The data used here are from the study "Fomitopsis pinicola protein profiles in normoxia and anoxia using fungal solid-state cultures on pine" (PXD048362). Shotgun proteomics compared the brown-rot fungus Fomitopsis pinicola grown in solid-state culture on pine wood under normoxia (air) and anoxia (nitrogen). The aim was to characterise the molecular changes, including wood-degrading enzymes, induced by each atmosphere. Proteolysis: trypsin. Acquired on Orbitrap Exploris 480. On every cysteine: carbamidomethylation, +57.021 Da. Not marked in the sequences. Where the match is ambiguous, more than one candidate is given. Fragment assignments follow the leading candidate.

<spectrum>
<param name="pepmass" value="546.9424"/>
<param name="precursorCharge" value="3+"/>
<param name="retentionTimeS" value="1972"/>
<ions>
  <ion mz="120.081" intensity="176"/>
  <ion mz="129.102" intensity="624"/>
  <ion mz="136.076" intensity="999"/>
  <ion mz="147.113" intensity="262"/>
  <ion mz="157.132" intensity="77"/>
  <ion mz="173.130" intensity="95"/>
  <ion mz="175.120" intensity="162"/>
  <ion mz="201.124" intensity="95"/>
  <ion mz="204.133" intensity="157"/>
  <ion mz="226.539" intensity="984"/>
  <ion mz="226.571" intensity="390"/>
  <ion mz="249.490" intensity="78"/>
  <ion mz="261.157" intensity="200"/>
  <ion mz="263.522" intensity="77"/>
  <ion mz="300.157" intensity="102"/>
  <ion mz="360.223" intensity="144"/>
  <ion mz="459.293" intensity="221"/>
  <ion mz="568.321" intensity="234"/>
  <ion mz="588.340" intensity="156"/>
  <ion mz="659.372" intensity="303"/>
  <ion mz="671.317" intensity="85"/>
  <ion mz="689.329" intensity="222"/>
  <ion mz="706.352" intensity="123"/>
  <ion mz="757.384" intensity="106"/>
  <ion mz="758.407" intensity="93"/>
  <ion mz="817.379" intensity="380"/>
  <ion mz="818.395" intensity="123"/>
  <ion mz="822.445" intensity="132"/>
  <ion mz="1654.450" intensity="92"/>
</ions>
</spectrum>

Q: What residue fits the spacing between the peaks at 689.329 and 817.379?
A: Taking the difference yields 128.050, in agreement with glutamine (Q), residue mass 128.059.

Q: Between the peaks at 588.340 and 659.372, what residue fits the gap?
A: The peaks are 71.032 apart, matching alanine (A) with residue mass 71.037.

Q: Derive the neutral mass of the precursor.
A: With 1.00728 as the proton mass, (m/z − 1.00728) × 3 = 1637.805 Da.

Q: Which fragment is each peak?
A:
y(1)	147.113
y(2)	261.157
y(3)	360.223
y(4)	459.293
y(5)	588.340
y(6)	659.372
y(7)	822.445
b(7)	689.329
b(8)	817.379
y(1)-18	129.102
b(7)-18	671.317
internal-AEV	300.157
imm(F)	120.081
imm(Y)	136.076

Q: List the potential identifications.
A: KPGFSGDQYAEVVNK
Reliability: 0.99

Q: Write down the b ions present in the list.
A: b7 and b8.

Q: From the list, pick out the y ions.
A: y1, y2, y3, y4, y5, y6 and y7.

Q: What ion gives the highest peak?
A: m/z 136.076 is labelled imm(Y), which refers to the immonium ion of tyrosine.